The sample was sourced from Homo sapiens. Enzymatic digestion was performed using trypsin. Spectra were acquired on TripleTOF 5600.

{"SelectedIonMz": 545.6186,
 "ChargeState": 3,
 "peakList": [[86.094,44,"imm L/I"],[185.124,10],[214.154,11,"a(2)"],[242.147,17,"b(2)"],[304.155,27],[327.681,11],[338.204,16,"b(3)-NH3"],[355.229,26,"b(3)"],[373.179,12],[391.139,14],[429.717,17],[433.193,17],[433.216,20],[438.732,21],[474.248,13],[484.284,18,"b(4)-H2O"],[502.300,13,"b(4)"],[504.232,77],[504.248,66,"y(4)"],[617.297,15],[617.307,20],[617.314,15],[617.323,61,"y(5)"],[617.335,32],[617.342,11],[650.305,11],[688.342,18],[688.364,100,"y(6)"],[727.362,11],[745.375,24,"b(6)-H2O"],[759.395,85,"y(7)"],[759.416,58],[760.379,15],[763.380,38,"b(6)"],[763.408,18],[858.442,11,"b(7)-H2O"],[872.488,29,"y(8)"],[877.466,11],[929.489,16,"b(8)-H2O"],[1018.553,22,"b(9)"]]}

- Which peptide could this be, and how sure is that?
  QLIFC(cam)TLAALAEER (very high)